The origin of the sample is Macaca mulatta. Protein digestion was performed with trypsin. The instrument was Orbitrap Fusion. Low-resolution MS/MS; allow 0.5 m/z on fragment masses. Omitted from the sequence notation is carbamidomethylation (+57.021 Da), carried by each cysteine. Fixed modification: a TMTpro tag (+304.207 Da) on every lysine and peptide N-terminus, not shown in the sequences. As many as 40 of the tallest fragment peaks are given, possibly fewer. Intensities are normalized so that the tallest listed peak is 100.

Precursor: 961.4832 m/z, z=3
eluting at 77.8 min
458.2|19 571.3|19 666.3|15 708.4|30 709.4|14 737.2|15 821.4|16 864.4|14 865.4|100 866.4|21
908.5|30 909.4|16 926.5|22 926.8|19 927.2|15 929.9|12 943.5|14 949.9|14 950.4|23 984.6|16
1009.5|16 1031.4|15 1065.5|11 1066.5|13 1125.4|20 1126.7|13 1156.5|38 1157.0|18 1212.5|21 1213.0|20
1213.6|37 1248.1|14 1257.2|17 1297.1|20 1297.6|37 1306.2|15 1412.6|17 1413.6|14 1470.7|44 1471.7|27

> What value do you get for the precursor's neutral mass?
2881.428 Da, calculated as (m/z − 1.00728) × 3.

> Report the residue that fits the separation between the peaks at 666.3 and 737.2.
A difference of 70.9 is observed; it matches alanine (A), residue mass 71.0.

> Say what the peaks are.
458.2: y4, 571.3: y5, 708.4: y6, 821.4: y7, 984.6: y8, 1470.7: y13, 1009.5: y18^2+, 666.3: b3, 737.2: b4, 865.4: b5, 1125.4: b7, 1412.6: b10, 950.4: b15^2+, 1031.4: b16^2+, 1156.5: b18^2+, 1213.0: b19^2+, 1306.2: b21^2+, 1297.1: b21-18^2+, 1212.5: b8 or y10, 866.4: b5 13C, 1471.7: y13 13C

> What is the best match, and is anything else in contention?
* TMEAQPYSTVGNSNNYLHLSVPR: 99%

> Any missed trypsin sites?
No missed sites.